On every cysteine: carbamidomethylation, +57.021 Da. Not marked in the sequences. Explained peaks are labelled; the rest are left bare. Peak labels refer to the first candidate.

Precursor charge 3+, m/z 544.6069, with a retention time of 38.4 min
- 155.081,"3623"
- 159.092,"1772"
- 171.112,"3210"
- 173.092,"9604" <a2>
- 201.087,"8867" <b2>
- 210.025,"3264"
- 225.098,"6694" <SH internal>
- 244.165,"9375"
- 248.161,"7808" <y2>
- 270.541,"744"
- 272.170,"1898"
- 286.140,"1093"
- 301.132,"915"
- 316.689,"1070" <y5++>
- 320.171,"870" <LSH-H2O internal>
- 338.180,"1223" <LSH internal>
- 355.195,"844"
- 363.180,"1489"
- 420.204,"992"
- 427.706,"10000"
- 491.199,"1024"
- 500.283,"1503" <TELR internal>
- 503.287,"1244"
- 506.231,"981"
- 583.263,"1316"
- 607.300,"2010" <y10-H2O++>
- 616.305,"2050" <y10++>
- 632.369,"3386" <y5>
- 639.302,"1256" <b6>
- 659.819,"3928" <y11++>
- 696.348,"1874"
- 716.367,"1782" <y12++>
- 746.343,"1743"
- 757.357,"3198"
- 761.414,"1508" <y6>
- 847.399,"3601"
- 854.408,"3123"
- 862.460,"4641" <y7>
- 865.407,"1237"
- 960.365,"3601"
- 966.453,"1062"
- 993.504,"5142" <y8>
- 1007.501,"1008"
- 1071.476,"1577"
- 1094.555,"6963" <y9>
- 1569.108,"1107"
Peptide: AELSHTMTELRDTK (confidence 0.99)
Modifications: none
Chemical formula: C67H114N20O25S
Precursor mass error: +0.2 ppm
Matched intensity: 51%
Measured neutral mass: 1630.799 Da
Order taken from the database: A1-E2, L10-D12, T13-K14

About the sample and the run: Origin (species): Salmo salar. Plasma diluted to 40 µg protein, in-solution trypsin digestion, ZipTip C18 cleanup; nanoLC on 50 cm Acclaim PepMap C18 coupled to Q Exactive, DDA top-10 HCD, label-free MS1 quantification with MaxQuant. Sample conditions: material: blood plasma. Cleaved with trypsin. The measurements were made on Q Exactive.